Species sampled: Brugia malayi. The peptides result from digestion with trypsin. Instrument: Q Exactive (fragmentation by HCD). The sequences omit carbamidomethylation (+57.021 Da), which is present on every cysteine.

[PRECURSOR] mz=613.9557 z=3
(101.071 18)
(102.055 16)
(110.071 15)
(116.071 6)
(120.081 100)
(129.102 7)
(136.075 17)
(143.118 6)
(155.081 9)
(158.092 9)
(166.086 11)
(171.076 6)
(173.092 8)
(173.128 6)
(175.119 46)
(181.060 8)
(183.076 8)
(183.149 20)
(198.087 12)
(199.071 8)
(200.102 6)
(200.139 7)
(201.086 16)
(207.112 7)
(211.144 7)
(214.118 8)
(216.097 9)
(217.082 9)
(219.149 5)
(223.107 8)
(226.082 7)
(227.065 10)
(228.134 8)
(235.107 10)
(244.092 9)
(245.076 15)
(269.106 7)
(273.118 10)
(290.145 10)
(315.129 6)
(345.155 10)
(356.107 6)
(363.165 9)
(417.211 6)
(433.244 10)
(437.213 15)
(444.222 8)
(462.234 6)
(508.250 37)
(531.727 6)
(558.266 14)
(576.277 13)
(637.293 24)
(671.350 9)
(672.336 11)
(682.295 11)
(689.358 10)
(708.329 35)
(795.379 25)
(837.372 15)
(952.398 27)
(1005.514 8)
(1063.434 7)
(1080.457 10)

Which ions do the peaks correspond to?
y1+ +R at 175.119, y2+ +D at 290.145, y3+ +F at 437.213, y4+ +A at 508.250, y5+ +E at 637.293, y6+ +A at 708.329, y7+ +E at 837.372, y8+ +D at 952.398, y9+ +Q at 1080.457, b2+ +QS at 216.097, b3+ +F at 363.165, b4+ +V at 462.234, b5+ +N at 576.277, b6+ +L at 689.358, y1-NH3+ at 158.092, y2-NH3+ at 273.118, y9-NH3+ at 1063.434, y9-H2O++ at 531.727, b2-H2O+ at 198.087, b2-NH3+ at 199.071, b3-H2O+ at 345.155, b4-H2O+ at 444.222, b5-H2O+ at 558.266, b6-H2O+ at 671.350, b6-NH3+ at 672.336, a1+ at 101.071, internal EA-CO at 173.092, internal EA-H2O at 183.076, internal AQ at 200.102, internal NL-CO at 200.139, internal EA at 201.086, internal SF-CO at 207.112, internal VN at 214.118, internal DE-CO at 217.082, internal DE-H2O at 227.065, internal NL at 228.134, internal SF at 235.107, internal QD at 244.092, internal DE at 245.076, internal AQD at 315.129, imm(E) at 102.055, imm(F) at 120.081

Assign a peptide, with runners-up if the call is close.
QSFVNLAQDEAEAFDR (firm)

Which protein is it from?
Bm6307 (Bm1_14400, A0A0I9N3X1), residues 175 to 190; it is shared, with other genes numbering 1.

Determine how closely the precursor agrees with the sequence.
The theoretical value, m/z 613.9551, yields a relative error of +1.0 ppm.

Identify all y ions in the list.
y1, y2, y3, y4, y5, y6, y7, y8 and y9.